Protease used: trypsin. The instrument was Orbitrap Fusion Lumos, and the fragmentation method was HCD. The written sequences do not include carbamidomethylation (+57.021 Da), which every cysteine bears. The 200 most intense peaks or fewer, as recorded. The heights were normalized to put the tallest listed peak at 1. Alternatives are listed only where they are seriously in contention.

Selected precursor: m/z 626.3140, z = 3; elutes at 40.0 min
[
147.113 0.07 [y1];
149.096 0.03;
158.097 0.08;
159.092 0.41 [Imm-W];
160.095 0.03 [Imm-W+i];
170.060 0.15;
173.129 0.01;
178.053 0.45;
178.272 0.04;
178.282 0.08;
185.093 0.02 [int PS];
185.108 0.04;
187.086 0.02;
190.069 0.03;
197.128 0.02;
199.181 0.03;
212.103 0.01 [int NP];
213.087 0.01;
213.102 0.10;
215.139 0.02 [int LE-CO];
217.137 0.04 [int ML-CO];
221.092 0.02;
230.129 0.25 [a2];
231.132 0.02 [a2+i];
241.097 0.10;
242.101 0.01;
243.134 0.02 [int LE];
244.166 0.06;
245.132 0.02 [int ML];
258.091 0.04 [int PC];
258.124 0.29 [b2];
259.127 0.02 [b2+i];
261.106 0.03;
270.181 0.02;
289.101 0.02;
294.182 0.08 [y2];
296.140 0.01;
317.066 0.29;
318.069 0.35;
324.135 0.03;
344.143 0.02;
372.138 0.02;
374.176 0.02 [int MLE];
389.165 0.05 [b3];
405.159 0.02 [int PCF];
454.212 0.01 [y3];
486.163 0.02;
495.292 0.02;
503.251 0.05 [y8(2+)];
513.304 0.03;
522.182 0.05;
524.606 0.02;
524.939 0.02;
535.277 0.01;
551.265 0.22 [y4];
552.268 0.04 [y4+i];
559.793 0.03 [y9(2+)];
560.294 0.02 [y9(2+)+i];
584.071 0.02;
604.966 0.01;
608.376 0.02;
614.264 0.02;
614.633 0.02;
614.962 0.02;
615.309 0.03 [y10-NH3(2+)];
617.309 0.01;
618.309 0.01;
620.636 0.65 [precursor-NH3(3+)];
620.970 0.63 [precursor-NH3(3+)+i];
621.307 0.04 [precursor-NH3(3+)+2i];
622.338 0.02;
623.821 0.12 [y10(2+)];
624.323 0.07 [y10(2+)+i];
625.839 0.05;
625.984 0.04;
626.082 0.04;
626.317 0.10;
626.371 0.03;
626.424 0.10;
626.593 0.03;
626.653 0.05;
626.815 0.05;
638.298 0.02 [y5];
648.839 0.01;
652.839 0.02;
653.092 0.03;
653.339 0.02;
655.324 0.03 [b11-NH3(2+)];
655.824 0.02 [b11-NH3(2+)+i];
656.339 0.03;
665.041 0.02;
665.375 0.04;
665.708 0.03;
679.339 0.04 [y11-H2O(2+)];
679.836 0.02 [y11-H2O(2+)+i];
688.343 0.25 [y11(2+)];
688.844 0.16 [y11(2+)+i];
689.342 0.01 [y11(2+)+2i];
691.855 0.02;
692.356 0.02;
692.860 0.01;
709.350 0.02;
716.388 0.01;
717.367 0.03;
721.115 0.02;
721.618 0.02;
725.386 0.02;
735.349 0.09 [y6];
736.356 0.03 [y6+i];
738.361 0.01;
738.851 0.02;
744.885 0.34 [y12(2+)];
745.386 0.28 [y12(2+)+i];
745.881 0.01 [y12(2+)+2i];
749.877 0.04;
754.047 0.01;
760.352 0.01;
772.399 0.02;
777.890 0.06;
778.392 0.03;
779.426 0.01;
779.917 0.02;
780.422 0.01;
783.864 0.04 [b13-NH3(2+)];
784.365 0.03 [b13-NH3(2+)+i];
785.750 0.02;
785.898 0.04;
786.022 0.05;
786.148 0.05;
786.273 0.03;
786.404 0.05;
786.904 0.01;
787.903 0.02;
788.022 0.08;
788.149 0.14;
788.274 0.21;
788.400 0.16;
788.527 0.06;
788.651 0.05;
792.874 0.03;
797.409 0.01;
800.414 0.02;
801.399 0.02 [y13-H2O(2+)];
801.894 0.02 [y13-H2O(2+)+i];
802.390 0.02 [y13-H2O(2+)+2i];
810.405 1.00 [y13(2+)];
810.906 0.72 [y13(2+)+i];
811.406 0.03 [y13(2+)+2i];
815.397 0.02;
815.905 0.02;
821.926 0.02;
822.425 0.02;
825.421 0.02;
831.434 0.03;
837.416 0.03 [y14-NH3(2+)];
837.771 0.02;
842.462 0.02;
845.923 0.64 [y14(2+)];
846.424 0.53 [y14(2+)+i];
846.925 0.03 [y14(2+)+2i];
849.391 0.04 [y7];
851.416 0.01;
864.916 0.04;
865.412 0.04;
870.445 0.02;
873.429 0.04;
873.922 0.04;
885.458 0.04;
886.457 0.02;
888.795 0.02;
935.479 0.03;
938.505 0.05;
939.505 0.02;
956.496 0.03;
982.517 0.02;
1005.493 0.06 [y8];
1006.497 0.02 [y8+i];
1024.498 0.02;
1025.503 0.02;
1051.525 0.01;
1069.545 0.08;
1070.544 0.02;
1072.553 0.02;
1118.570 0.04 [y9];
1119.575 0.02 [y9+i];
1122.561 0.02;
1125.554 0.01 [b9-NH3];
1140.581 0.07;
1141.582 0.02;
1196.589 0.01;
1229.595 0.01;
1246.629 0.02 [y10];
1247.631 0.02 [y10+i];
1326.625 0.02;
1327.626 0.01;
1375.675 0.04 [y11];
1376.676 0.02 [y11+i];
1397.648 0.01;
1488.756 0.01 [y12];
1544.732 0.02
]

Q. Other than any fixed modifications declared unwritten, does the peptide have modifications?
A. No, there is none to report.

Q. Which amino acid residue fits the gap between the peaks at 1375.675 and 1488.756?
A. Observed 113.081, residue mass 113.084, matched to leucine or isoleucine (L/I).

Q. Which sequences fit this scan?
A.
  WAMLEQIRNPSPCFK, confident